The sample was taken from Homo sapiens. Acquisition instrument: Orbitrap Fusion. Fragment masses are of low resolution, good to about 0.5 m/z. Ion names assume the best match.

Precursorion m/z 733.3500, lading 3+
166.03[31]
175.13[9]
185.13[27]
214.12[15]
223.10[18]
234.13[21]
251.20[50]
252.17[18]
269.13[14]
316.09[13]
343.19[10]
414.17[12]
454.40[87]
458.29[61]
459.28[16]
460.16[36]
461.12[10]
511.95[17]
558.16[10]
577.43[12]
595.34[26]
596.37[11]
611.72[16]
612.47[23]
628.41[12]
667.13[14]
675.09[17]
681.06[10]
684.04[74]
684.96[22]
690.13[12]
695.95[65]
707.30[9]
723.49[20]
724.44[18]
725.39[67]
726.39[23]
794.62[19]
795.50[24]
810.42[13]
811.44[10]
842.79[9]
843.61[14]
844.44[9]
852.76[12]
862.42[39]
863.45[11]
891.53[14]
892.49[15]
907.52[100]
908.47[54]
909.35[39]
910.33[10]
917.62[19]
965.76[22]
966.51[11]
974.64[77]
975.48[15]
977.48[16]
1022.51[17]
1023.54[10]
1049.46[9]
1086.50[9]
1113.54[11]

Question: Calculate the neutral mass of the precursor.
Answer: It comes to 2197.028 Da, via (m/z − 1.00728) × 3.

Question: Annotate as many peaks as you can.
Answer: y1 185.13 | a2 223.10 | b2 251.20 | y3 414.17 | y5 628.41 | y17(3+) 695.95 | y6 725.39 | y6 iso1 726.39 | y13(2+) 795.50 | b7 810.42 | y7 862.42 | y7 iso1 863.45 | y15(2+) 917.62 | y16(2+) 974.64 | y8 977.48 | y9 1113.54

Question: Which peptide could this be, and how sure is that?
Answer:
#1 IHNEDNSQFK[Label:13C(6)15N(2)]DHPTLNDR[Label:13C(6)15N(4)] (confidence 99%)

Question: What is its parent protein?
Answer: Serine/threonine-protein kinase tousled-like 2 (TLK2, Q86UE8), residues 444 to 461.